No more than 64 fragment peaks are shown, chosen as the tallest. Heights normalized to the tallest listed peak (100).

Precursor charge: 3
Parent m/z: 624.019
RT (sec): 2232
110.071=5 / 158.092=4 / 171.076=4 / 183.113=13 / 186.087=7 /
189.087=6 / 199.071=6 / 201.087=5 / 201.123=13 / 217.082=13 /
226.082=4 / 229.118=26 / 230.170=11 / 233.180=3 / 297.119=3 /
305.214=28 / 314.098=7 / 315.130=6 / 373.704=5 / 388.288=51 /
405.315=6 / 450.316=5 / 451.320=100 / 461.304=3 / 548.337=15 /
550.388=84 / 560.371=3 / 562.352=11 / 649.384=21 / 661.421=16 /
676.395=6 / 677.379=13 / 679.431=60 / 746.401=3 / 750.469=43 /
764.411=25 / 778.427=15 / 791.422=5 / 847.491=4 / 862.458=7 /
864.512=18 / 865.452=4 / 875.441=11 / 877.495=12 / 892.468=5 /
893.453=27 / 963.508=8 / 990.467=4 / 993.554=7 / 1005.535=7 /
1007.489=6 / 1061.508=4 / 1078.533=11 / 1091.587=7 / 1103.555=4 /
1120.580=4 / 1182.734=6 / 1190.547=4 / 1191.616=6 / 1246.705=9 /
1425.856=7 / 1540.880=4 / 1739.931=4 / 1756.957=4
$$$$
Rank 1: IDTDK(+304.21)ENAEVK(+304.21) [0.99]
Mods: a TMTpro tag on K5 and a TMTpro tag on K11 | Calculated mass: 1869.0341 Da | Share of listed intensity explained: 71% | Bond coverage: 10 of 10 | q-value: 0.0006 | From protein: Kinectin 1 (Ktn1, A0A8I6A4W2) | Position in protein: 275-285 | Stretches of unproven order: none
Peak annotations:
158.092  internal NA-CO
186.087  internal NA
189.087  internal DT-CO
199.071  internal DT-H2O
201.087  internal AE
201.123  a2
217.082  internal DT
229.118  b2
297.119  internal ENA-H2O
305.214  cleaved tag
315.130  internal ENA
451.320  y1
548.337  internal DK(+304.21)
550.388  y2
562.352  internal K(+304.21)E
649.384  internal TDK(+304.21)
661.421  y3-H2O
676.395  internal K(+304.21)EN
677.379  internal DK(+304.21)E
679.431  y3
750.469  y4
764.411  internal DTDK(+304.21)
778.427  internal TDK(+304.21)E
791.422  internal DK(+304.21)EN
847.491  y5-NH3
864.512  y5
877.495  b5
993.554  y6
1103.555  b7-NH3
1120.580  b7
1191.616  b8
1425.856  y7
1540.880  y8
1739.931  y10-NH3
1756.957  y10

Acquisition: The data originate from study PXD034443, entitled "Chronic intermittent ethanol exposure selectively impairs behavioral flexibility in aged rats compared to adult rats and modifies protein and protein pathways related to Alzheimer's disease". Taxon: Rattus norvegicus. Recorded for this sample: material: hippocampus; time: young adult (8 weeks old at start); tmt mix: ethanol gavage and water gavage rats; fraction: 12. The proteins were cleaved with trypsin. Mass spectrometer used: Q Exactive HF.